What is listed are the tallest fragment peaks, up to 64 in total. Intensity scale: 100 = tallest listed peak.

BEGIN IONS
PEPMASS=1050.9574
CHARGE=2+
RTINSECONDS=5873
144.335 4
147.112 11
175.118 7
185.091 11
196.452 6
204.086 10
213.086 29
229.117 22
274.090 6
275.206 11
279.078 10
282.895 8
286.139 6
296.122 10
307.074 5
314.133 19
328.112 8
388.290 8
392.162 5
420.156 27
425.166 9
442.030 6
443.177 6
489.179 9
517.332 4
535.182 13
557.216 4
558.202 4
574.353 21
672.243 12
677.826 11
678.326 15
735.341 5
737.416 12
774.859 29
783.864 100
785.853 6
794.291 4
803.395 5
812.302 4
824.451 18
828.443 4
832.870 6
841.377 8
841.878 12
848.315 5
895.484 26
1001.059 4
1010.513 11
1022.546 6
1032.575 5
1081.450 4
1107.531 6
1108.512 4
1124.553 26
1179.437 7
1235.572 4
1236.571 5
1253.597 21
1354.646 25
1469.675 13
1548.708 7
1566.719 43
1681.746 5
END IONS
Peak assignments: 147.112 [y1] | 185.091 [int DP-CO] | 213.086 [int DP] | 229.117 [int LD] | 275.206 [y2] | 279.078 [a2] | 296.122 [int PDT-H2O] | 307.074 [b2] | 314.133 [int PDT] | 328.112 [int DPD] | 388.290 [y3] | 392.162 [a3] | 420.156 [b3] | 443.177 [int PDTE] | 517.332 [y4] | 535.182 [b4] | 557.216 [int PDTEN] | 574.353 [y5] | 672.243 [int PDTEND] | 677.826 [y12++] | 678.326 [y12++ iso1] | 735.341 [y13++] | 737.416 [y6] | 774.859 [y14-H2O++] | 783.864 [y14++] | 824.451 [y7] | 832.870 [y15-NH3++] | 841.377 [y15++] | 841.878 [y15++ iso1] | 848.315 [b7] | 895.484 [y8] | 1010.513 [y9] | 1107.531 [y10-NH3] | 1124.553 [y10] | 1236.571 [y11-NH3] | 1253.597 [y11] | 1354.646 [y12] | 1469.675 [y13] | 1548.708 [y14-H2O] | 1566.719 [y14] | 1681.746 [y15]
Candidates, best first:
  C[Pyro-carbamidomethyl]YLDPDTENDASYGELKK - favoured, 75%
  something unlisted - outside chance, 25%
Neutral mass: 2099.900 Da

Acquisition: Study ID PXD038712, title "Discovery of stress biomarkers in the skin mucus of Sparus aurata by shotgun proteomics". The sample analysed here came from Sparus aurata. Conditions of this sample: material: skin mucus; treatment: hypoxia. Digestion was done with trypsin. Measurements were performed with Q Exactive as the instrument.